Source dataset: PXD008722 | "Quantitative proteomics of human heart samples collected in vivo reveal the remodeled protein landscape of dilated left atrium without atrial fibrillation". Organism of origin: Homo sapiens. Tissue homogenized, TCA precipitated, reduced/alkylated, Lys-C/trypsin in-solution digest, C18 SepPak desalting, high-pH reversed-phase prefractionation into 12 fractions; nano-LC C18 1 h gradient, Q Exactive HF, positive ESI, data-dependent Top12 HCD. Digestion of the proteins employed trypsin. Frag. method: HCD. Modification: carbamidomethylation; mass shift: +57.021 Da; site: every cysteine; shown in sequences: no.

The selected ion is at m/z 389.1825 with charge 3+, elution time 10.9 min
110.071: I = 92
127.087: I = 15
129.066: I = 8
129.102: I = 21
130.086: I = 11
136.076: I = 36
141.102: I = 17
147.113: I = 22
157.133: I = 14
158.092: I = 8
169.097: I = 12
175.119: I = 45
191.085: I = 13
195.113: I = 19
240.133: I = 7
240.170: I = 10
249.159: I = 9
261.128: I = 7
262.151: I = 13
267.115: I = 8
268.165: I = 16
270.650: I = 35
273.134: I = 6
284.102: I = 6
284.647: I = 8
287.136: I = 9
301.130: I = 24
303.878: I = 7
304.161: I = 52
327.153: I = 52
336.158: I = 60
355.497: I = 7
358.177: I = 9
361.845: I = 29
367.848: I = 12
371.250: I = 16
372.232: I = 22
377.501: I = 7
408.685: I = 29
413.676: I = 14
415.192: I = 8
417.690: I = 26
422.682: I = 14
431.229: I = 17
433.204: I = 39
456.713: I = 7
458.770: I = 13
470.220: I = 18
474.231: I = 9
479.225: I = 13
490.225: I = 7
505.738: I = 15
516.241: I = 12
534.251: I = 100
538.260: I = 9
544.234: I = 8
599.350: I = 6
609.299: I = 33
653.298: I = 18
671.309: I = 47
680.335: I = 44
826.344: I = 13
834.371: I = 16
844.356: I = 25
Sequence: M(+15.99)ALYHTEER
Probability: 0.99
PTMs: oxidation on M1
Chemical formula: C49H76N14O17S
Calculated mass: 1164.5234 Da
Precursor mass error: +2.0 ppm
Cleavages seen: 7 of 8
Source protein: Inorganic pyrophosphatase 2, mitochondrial (PPA2, Q9H2U2)
Order not shown by the fragments: M1-A2
Annotated peaks: y4 at 534.251 | imm H at 110.071 | y5²⁺ at 336.158 | y5-H2O²⁺ at 327.153 | y2 at 304.161 | y5 at 671.309 | y1 at 175.119 | y3 at 433.204 | imm Y at 136.076 | y6-H2O²⁺ at 408.685 | y6²⁺ at 417.690 | b7-H2O at 844.356 | YH internal at 301.130 | y5-H2O at 653.298 | b4-CH4SO at 431.229 | b3-CH4SO at 268.165 | y6 at 834.371 | b7-H2O²⁺ at 422.682 | a2 at 191.085 | prec-CH4SO³⁺ at 367.848 | y4-H2O at 516.241 | y2-NH3 at 287.136 | y7²⁺ at 474.231 | y1-NH3 at 158.092 | y3-H2O at 415.192 | YH-CO internal at 273.134